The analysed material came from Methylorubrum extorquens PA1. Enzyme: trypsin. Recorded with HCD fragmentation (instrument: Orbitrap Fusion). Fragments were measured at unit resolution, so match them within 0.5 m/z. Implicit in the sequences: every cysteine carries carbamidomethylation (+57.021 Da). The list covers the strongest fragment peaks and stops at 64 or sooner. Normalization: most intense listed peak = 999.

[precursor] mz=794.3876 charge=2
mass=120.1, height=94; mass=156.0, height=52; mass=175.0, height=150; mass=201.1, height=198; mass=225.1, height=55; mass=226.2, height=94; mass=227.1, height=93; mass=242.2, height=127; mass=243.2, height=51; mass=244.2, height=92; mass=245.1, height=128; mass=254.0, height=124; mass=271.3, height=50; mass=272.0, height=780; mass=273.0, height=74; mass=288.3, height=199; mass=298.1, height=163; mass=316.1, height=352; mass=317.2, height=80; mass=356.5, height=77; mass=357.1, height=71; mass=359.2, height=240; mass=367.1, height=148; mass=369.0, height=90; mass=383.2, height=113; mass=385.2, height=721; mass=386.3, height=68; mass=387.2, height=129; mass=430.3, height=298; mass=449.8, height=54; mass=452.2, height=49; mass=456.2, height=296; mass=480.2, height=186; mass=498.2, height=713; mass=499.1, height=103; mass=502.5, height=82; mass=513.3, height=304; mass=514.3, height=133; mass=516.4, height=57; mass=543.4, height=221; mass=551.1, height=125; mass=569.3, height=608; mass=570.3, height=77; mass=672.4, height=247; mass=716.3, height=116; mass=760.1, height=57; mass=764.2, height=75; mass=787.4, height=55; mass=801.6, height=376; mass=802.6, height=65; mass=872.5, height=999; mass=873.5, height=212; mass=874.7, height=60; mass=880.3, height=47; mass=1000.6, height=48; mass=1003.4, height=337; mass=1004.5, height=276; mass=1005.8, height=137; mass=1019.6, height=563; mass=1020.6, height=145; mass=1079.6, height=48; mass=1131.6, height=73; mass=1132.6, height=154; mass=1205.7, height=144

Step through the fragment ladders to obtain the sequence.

Taking the precursor at m/z 794.3876 with its charge of 2+, we get a neutral mass of 1586.761 Da.

Series: y; read from: C-terminus; start: water plus a proton (19.018):
y1 175.0: +156.0 = R
y2 288.3: +113.3 = L/I
y3 359.2: +70.9 = A
y4 430.3: +71.1 = A
y5 543.4: +113.1 = L/I
y6 672.4: +129.0 = E
y7 801.6: +129.2 = E
y8 872.5: +70.9 = A
y9 1019.6: +147.1 = F
y 1205.7: +186.1 = perhaps W, or A + D, or E + G, or S + V (order unknown)
How far from the last y ion to MH+? 382.1 = unidentified residues

b series | from N-terminus | start H+ (1.007):
b 254.0: +253.0 = perhaps P + R (order unknown)
b 383.2: +129.2 = E
b 498.2: +115.0 = D
b 569.3: +71.1 = A
b 716.3: +147.0 = F
b 787.4: +71.1 = A

What the steps support is [gap 253.0]EDAFAEELAALR; they leave the rest open. Read L as L or I.

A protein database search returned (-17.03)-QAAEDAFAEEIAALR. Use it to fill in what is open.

(-17.03)-QAA accounts for the 253.0 gap (calc. 253.106).
Whole peptide: calculated 1586.758 Da, measured 1586.761.

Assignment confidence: high, 99%
What each peak is:
* 175.0 = y1
* 288.3 = y2
* 359.2 = y3
* 430.3 = y4
* 543.4 = y5
* 672.4 = y6
* 801.6 = y7
* 872.5 = y8
* 1019.6 = y9
* 1205.7 = y11
* 254.0 = b3
* 383.2 = b4
* 498.2 = b5
* 569.3 = b6
* 716.3 = b7
* 787.4 = b8
* 271.3 = y2-NH3
* 480.2 = b5-H2O
* 551.1 = b6-H2O
* 226.2 = a3
* 120.1 = immonium F
* 499.1 = b5+i
* 570.3 = b6+i
* 802.6 = y7+i
* 873.5 = y8+i
* 1020.6 = y9+i